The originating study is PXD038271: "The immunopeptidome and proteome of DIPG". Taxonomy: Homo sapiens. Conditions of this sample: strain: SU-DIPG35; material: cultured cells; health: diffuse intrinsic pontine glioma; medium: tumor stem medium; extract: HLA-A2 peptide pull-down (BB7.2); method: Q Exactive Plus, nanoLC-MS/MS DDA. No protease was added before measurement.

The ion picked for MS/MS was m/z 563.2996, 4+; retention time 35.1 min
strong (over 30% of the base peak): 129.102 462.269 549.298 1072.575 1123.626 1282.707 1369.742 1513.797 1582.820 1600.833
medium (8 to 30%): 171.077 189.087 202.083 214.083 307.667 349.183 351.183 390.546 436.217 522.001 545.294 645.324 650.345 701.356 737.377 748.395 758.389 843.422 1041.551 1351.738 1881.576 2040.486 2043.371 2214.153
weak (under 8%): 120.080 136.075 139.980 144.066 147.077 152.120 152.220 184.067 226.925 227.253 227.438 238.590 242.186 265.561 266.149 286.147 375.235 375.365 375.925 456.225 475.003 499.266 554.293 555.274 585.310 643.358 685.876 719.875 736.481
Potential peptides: {"LKSNSDSARLPISSGSTSSSRI": "98%"}
Mods: none
Mass error: +3.6 ppm
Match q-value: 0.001
Organism: Homo sapiens
Neutral mass: 2249.169 Da
Order not shown by the fragments: L1-K2, S3-D6, S7-L10, S14-G15, S20-I22
Fragment assignments: 171.077 [int ST-H2O] | 189.087 [int ST] | 202.083 [int SN] | 242.186 [b2] | 266.149 [y5-H2O²⁺] | 375.235 [y3] | 390.546 [b11³⁺] | 462.269 [y4] | 549.298 [y5] | 585.310 [b11²⁺] | 645.324 [b6] | 650.345 [y6] | 737.377 [y7] | 748.395 [b15-H2O²⁺] | 1072.575 [b10] | 1282.707 [b12] | 1351.738 [b13-H2O] | 1369.742 [b13] | 1513.797 [b15] | 1582.820 [b16-H2O] | 1600.833 [b16]